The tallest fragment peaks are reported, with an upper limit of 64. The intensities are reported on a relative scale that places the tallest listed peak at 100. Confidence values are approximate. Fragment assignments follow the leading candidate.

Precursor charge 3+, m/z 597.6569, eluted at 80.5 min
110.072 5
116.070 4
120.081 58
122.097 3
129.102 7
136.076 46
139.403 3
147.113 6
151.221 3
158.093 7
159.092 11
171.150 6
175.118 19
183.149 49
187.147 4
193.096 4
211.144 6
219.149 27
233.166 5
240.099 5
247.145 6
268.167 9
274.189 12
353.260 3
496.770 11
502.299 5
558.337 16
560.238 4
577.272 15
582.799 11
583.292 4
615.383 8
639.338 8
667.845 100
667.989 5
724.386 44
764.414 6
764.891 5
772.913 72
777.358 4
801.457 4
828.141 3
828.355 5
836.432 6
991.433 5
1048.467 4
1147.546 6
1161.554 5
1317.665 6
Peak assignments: 175.118 y1 +R; 558.337 y5; 836.432 y7 +YD; 496.770 y8^2+ +R; 582.799 y10^2+ +GD; 639.338 y11^2+ +I; 667.845 y12^2+ +G; 724.386 y13^2+ +I; 772.913 y14^2+ +P; 247.145 b2 +VF; 158.093 y1-NH3; 1147.546 y10-NH3; 1317.665 y12-NH3; 764.414 y14-NH3^2+; 219.149 a2; 183.149 int(PI-CO); 211.144 int(PI); 268.167 int(PIG); 120.081 imm F; 136.076 imm Y
Top candidate: VFPIGIGDRYDAAQLR
Confidence: 99%
Mass error: +0.8 ppm
Intensity explained: 77%
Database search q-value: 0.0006
Source protein: von Willebrand factor (VWF, P04275)
Neutral mass: 1789.949 Da

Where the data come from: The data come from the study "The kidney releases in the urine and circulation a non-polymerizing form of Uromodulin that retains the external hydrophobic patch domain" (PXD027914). Organism of origin: Homo sapiens. Recorded for this sample: material: urine; method: Orbitrap Exploris 480, FAIMS 3 compensation voltages, 180 min gradient. Protease used: trypsin. Tandem mass spectra were obtained by HCD.